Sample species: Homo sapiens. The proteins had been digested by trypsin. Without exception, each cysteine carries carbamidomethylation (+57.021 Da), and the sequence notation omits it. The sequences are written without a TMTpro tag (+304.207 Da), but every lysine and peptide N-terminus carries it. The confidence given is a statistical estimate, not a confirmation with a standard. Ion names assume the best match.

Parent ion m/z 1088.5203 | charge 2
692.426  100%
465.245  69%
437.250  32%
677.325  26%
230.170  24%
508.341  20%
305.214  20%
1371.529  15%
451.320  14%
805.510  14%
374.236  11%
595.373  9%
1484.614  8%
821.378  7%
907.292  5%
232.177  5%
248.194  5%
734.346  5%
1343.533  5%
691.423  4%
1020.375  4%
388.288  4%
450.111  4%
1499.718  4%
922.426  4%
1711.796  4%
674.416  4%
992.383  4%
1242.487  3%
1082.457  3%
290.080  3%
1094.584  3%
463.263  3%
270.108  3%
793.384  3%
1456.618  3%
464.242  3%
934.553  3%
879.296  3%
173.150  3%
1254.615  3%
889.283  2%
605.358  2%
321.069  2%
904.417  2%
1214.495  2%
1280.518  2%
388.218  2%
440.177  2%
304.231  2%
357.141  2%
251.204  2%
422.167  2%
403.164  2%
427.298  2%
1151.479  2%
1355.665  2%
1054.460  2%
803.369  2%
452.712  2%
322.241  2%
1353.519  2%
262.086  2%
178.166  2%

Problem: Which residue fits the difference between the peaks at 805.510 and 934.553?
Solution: Gap: 129.043 | Match: glutamate (E) | Residue mass: 129.043

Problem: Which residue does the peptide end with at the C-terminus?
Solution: Lysine, symbol K.

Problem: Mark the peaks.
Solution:
m/z 451.320: y1 +K
m/z 508.341: y2 +G
m/z 595.373: y3 +S
m/z 692.426: y4 +P
m/z 805.510: y5 +L
m/z 934.553: y6 +E
m/z 1094.584: y7 +C
m/z 1254.615: y8 +C
m/z 1355.665: y9 +T
m/z 1499.718: y11 +GS
m/z 1711.796: y13 +PD
m/z 465.245: b1 +C
m/z 677.325: b3 +PD
m/z 734.346: b4 +G
m/z 821.378: b5 +S
m/z 922.426: b6 +T
m/z 1082.457: b7 +C
m/z 1242.487: b8 +C
m/z 1371.529: b9 +E
m/z 1484.614: b10 +L
m/z 674.416: y4-H2O
m/z 803.369: b5-H2O
m/z 904.417: b6-H2O
m/z 1353.519: b9-H2O
m/z 437.250: a1
m/z 793.384: a5
m/z 1054.460: a7
m/z 1214.495: a8
m/z 1343.533: a9
m/z 1456.618: a10
m/z 262.086: internal TC
m/z 270.108: internal PDG
m/z 290.080: internal CE
m/z 321.069: internal CC
m/z 357.141: internal PDGS
m/z 403.164: internal CEL
m/z 450.111: internal CCE
m/z 305.214: tag ion

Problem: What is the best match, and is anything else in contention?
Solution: CPDGSTCCELPSGK 99%

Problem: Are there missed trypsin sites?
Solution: The peptide contains none.